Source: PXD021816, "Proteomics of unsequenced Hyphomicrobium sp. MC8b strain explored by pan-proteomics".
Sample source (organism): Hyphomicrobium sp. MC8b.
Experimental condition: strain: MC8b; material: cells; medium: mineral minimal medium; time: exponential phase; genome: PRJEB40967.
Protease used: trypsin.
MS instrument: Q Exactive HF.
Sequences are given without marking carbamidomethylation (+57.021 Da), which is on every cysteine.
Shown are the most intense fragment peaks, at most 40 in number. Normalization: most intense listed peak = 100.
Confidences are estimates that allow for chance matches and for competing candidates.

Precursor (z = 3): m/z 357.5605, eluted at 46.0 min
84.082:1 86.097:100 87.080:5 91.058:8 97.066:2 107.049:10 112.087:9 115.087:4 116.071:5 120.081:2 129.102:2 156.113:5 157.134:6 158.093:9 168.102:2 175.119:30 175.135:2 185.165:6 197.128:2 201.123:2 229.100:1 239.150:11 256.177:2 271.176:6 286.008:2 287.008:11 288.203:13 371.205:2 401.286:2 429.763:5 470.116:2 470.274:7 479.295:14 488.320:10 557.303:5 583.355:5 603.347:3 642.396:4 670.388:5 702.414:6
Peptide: LVRVDSILR
Certainty: 0.99
Lower-ranked matches: nothing close
Calculated mass: 1069.6608 Da
Share of listed intensity explained: 73%
Cleavages seen: 8 of 8
Protein match: Transcription antitermination protein NusB (nusB, N0B5H2)
Precursor neutral mass: 1069.660 Da
Peaks accounted for: 175.119 -> y1, 288.203 -> y2, 401.286 -> y3, 488.320 -> y4, 603.347 -> y5, 702.414 -> y6, 429.763 -> y7^2, 479.295 -> y8^2, 583.355 -> b5, 670.388 -> b6, 158.093 -> y1-NH3, 271.176 -> y2-NH3, 185.165 -> a2, 642.396 -> a6, 201.123 -> int SI, 256.177 -> int VR, 371.205 -> int RVD, 470.274 -> int VRVD, 86.097 -> imm(L/I), 112.087 -> imm(R-NH3)